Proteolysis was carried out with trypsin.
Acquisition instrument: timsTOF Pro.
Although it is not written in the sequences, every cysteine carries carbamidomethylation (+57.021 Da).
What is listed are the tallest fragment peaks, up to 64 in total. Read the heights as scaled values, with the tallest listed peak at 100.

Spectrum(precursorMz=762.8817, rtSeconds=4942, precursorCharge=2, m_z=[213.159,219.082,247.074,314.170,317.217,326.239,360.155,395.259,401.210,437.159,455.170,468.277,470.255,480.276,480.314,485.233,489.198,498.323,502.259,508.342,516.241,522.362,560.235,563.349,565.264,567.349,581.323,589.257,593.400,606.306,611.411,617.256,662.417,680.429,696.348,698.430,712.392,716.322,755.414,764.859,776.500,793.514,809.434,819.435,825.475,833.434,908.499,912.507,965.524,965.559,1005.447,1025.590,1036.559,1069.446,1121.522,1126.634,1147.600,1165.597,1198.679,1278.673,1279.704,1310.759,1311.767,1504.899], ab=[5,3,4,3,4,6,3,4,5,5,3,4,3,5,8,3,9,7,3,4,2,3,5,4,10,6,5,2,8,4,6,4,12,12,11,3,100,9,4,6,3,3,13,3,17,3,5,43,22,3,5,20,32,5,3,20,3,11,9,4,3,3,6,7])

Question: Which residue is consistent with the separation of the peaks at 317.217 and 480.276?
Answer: They sit 163.059 apart, and that matches tyrosine (Y) (residue mass 163.063).

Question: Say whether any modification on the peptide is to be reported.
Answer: None to report.

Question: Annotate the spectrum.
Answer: 317.217 is y3 +LGK; 480.276 is y4 +Y; 581.323 is y5 +T; 696.348 is y6 +D; 809.434 is y7 +L; 908.499 is y8 +V; 965.524 is y9 +G; 1036.559 is y10 +A; 1165.597 is y11 +E; 1278.673 is y12 +L; 247.074 is b2 +DM; 360.155 is b3 +L; 489.198 is b4 +E; 560.235 is b5 +A; 617.256 is b6 +G; 716.322 is b7 +V; 1147.600 is y11-18; 219.082 is a2; 589.257 is a6; 314.170 is LEA internal

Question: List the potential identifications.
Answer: DMLEAGVLDTYLGK
Match probability: 99%
Alternative assignments: nothing close
Apparently also in the isolation window: VLLATLSIPITPER, 2+, precursor 761.96. Ions: 213.159 is b2; 326.239 is b3; 401.210 is y3; 498.323 is b5; 502.259 is y4; 611.411 is b6; 712.392 is y6; 825.475 is y7; 912.507 is y8; 1025.590 is y9; 1126.634 is y10; 1310.759 is y12